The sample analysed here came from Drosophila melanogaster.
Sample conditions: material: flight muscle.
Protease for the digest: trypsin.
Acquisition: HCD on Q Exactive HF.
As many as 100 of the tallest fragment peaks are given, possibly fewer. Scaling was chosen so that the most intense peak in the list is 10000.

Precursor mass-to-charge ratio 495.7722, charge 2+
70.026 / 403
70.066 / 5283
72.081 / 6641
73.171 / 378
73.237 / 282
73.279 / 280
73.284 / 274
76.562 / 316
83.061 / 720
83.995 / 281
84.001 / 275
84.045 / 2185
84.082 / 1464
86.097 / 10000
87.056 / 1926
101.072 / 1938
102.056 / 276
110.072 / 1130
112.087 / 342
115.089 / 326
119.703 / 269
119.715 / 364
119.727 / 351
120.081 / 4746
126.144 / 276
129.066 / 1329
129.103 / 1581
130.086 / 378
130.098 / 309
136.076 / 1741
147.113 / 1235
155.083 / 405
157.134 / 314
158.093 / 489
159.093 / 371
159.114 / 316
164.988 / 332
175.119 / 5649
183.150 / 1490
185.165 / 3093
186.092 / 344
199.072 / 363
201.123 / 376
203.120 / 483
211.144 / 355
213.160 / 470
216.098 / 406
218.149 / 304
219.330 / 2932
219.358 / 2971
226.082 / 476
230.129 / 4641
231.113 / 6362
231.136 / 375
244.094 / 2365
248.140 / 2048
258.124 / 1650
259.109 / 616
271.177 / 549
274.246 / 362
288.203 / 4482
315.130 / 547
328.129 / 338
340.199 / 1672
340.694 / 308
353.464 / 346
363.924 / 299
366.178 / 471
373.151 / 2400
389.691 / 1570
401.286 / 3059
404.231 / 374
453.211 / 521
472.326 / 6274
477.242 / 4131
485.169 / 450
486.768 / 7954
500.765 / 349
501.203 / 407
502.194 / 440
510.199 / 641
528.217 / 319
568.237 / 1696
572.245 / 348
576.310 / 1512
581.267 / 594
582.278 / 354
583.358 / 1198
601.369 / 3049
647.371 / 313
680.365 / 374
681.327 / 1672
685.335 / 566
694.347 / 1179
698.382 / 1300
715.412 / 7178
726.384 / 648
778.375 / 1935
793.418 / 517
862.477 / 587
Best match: QFNEALLR
Estimated confidence: 50%
Lower-ranked matches: QFNEAILR 50%
Fragment ions for the leading candidate: 84.045: Imm-E-H2O | 86.097: Imm-L/I | 87.056: Imm-N | 101.072: a1 | 102.056: Imm-E | 112.087: Imm-R-NH3 | 120.081: Imm-F | 158.093: y1-NH3 | 175.119: y1 | 226.082: int(NE-H2O) | 244.094: int(NE) | 248.140: a2 | 258.124: b2-H2O | 259.109: b2-NH3 | 271.177: y2-NH3 | 288.203: y2 | 315.130: int(NEA) | 373.151: b3-NH3 | 401.286: y3 | 472.326: y4 | 486.768: precursor-H2O++ | 502.194: b4-NH3 | 572.245: b5-H2O | 583.358: y5-H2O | 601.369: y5 | 685.335: b6-H2O | 698.382: y6-NH3 | 715.412: y6 | 862.477: y7
Probably co-isolated: SQIHDIVLVGGSTR, 3+, precursor 494.61. Ions: 216.098: b2 | 477.242: y5 | 576.310: y6 | 581.267: b5 | 793.418: b7